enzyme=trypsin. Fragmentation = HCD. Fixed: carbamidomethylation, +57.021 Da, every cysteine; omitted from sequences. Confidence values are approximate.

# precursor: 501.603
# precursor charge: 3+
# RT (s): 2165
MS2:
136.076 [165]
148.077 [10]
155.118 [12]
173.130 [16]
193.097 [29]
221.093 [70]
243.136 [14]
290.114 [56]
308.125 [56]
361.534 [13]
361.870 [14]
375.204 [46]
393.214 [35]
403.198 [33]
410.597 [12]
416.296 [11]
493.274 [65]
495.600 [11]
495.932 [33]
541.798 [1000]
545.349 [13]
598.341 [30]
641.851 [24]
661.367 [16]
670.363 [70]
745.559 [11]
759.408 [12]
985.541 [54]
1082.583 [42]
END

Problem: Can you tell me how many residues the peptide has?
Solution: A total of 13 residues.

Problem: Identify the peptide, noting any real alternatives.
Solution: YGSIPPDVEEKLR
Assignment confidence: very high, 99%

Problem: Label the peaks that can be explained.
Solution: y9++ (541.798) | immonium Y (136.076) | b2 (221.093) | y12++ (670.363) | y8++ (493.274) | b3 (308.125) | b3-H2O (290.114) | y8 (985.541) | y9 (1082.583) | b4-H2O (403.198) | parent-NH3+++ (495.932) | y10++ (598.341) | a2 (193.097) | y11++ (641.851) | y12-H2O++ (661.367) | y4 (545.349) | y3 (416.296) | parent-H2O+++ (495.600)

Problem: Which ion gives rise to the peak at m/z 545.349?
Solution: The ion y4 gives the peak at m/z 545.349; it corresponds to the last 4 residues (EKLR), charge 1+.

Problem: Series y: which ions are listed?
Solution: y3, y4, y8, y9, y10, y11 and y12.

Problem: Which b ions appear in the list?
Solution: b2 and b3.

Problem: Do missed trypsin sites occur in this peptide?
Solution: 1 altogether: after K11.